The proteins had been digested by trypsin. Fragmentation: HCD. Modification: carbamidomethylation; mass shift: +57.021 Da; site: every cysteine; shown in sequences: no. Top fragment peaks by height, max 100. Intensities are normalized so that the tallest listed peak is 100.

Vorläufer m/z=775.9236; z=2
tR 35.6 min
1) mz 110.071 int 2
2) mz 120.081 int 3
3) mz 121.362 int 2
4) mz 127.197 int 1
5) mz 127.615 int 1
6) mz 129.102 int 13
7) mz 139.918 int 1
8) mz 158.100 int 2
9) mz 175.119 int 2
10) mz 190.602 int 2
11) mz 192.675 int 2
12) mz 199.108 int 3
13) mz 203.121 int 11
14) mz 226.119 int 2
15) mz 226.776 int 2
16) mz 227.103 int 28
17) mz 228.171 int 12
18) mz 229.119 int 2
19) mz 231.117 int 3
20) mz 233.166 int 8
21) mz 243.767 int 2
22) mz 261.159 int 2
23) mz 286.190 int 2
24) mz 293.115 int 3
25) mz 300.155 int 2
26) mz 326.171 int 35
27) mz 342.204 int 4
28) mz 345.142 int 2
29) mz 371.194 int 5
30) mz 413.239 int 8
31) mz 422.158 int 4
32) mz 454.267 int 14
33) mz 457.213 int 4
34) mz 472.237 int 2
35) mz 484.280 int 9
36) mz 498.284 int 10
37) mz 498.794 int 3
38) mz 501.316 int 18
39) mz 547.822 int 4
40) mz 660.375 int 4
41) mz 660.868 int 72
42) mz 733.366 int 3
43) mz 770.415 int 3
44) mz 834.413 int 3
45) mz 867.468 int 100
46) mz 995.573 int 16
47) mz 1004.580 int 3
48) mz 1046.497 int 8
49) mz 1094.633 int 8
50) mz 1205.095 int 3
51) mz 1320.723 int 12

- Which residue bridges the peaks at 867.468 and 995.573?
  Peak-to-peak difference 128.105; matches lysine (K), residue mass 128.095.

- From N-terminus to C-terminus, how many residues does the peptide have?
  It contains 15 residues.

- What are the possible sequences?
  MVPQ(+0.98)VKPGPDGGVLR, 0.99

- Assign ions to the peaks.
  175.119  y1+ +R
501.316  y5+
770.415  y8+ +GPD
867.468  y9+ +P
995.573  y10+ +K
498.284  y10++
1094.633  y11+ +V
547.822  y11++
1320.723  y13+ +PQ(+0.98)
660.868  y13++
231.117  b2+ +MV
457.213  b4+ +PQ(+0.98)
203.121  a2+
199.108  int(PQ(+0.98)-CO)
227.103  int(PQ(+0.98))
228.171  int(VK)
229.119  int(Q(+0.98)V)
326.171  int(VPQ(+0.98))
454.267  int(PQ(+0.98)VK)

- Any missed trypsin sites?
  No missed sites.

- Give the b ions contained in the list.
  b2 and b4.

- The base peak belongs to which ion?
  The annotation at m/z 867.468 is y9+, which stands for the last 9 residues (PGPDGGVLR), charge 1+.

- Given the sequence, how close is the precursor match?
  +2.6 ppm, based on a calculated m/z of 775.9216.